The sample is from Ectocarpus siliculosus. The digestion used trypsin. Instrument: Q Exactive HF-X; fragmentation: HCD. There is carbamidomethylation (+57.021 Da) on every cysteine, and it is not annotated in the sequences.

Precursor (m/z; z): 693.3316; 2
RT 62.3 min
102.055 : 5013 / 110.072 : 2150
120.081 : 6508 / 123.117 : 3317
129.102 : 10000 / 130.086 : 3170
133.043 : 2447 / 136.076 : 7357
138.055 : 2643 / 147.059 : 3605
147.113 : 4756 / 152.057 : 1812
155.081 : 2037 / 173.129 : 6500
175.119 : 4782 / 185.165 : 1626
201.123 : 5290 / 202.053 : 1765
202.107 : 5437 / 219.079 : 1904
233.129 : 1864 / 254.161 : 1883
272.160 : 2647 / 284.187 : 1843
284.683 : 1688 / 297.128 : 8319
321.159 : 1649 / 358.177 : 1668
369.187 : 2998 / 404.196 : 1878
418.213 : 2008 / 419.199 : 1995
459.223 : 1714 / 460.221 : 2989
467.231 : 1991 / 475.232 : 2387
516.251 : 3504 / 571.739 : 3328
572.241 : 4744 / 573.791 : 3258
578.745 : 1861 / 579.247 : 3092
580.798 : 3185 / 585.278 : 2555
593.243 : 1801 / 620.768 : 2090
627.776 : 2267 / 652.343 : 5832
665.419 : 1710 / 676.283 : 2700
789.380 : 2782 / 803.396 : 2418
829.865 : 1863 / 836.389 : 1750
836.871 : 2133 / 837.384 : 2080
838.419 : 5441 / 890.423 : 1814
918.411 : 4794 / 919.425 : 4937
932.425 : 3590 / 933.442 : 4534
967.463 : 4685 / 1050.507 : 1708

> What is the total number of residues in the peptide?
It contains 12 residues.

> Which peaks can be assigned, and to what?
102.055,E immonium
136.076,Y immonium
173.129,a2
175.119,y1
201.123,b2
272.160,b3
419.199,b4
475.232,y8-H2O++
652.343,y6
838.419,y7
967.463,y8
1050.507,y9-CH4SO

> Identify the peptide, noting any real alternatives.
SLAM[Oxidation]EWGSYGIR
Estimated probability: 99%